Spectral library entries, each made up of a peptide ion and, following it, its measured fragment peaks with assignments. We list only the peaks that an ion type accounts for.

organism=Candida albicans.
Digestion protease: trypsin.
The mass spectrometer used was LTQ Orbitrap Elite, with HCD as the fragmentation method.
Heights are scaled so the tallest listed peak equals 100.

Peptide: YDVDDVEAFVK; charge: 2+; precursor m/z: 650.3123
102.0559 [9] = immonium E
120.0817 [66] = immonium F
129.1032 [19] = y1-H2O
130.0872 [10] = y1-NH3
136.0766 [100] = immonium Y
147.1137 [21] = y1
201.0885 [8] = int. EA
251.1039 [22] = a2
279.0992 [25] = b2
330.1309 [10] = int. DVD
464.2895 [8] = y4
807.4275 [8] = y7
922.4609 [15] = y8
1021.5308 [8] = y9
ID confidence: secure

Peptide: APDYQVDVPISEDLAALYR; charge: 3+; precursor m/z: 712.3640
101.0719 [23] = immonium Q
102.0558 [39] = immonium E
136.0764 [73] = immonium Y
173.1294 [46] = int. IS-CO
175.1199 [73] = y1
183.1502 [65] = int. PI-CO
201.1245 [50] = int. IS
211.1452 [31] = int. PI
217.0829 [23] = int. SE
228.1357 [22] = int. QV
321.1578 [20] = y2-NH3
332.1110 [34] = int. SED
338.1837 [24] = y2
451.2709 [27] = y3
504.2139 [30] = int. PDYQ
522.3066 [74] = y4
542.2467 [33] = int. PISED
593.3442 [100] = y5
603.2777 [20] = int. PDYQV
706.4293 [53] = y6
718.3060 [21] = int. PDYQVD
789.3441 [68] = b7
821.4554 [52] = y7
888.4136 [87] = b8
950.4982 [28] = y8
1037.5320 [100] = y9
ID confidence: secure

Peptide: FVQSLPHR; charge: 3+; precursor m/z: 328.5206
101.0719 [5] = immonium Q
110.0722 [21] = immonium H
120.0817 [100] = immonium F
158.0933 [4] = y1-NH3
173.1294 [5] = int. SL-CO
175.1199 [31] = y1
201.1243 [7] = int. SL
205.1200 [12] = y3++
219.1503 [17] = a2
235.1205 [6] = int. PH
312.1798 [10] = y2
360.2029 [7] = y6-H2O++
360.6989 [5] = y6-NH3++
392.2066 [5] = y3-NH3
409.2328 [32] = y3
522.3191 [5] = y4
609.3502 [13] = y5
ID confidence: secure

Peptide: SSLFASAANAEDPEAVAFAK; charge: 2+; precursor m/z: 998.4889
120.0818 [100] = immonium F
129.1033 [73] = y1-H2O
130.0871 [32] = y1-NH3
147.1137 [68] = y1
201.1248 [33] = y2-NH3
218.1509 [34] = y2
230.1148 [34] = int. ASA
242.1511 [28] = int. AVA
270.1458 [55] = b3-H2O
288.1573 [37] = b3
436.2591 [38] = y4
535.3259 [28] = y5
832.4646 [100] = y8
1076.5299 [27] = y10
1147.5627 [32] = y11
1261.6123 [33] = y12
1332.6445 [36] = y13
ID confidence: secure